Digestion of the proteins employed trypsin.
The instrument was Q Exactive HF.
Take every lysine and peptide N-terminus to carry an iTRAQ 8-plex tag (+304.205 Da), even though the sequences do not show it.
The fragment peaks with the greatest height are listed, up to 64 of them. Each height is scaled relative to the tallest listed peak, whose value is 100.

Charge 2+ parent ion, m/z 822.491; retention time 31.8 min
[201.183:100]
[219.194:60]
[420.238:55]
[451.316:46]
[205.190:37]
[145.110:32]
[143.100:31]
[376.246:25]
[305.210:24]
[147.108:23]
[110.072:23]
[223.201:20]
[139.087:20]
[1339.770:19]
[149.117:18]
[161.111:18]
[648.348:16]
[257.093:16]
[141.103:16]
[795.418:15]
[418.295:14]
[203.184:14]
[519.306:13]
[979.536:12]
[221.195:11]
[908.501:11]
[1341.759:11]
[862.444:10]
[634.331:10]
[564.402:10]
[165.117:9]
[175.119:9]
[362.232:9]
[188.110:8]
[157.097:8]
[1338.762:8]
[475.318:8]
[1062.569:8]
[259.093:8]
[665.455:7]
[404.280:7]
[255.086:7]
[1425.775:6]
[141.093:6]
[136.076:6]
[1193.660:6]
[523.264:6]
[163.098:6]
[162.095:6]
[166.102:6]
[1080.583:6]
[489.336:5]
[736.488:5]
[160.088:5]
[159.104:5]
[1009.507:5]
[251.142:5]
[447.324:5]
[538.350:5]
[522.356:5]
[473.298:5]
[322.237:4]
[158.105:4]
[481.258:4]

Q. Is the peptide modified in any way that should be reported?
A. None to report.

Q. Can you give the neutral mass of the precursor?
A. A neutral mass of 1642.967 Da follows from (m/z − 1.00728) × 2.

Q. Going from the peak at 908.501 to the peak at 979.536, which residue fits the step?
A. Measured gap 71.035 versus residue mass 71.037: a match to alanine (A).

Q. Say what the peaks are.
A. 451.32 [y_1 +K], 564.40 [y_2 +L], 736.49 [y_4 +AT], 420.24 [b_1 +D], 519.31 [b_2 +V], 648.35 [b_3 +E], 795.42 [b_4 +F], 908.50 [b_5 +L], 979.54 [b_6 +A], 1080.58 [b_7 +T], 1193.66 [b_8 +L], 1062.57 [b_7-H2O], 305.21 [intact tag]

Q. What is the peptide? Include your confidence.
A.
#1 DVEFLATLK	secure, 99%

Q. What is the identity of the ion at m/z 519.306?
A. m/z 519.306 represents b_2, namely the first 2 residues (DV), charge 1+.

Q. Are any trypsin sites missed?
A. The peptide contains none.

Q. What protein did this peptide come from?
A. 1-phosphatidylinositol-5-phosphate 4-kinase (A0A3Q1FS99), residues 262 to 270 (shared; other genes: 1).

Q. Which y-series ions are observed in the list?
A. y1, y2 and y4.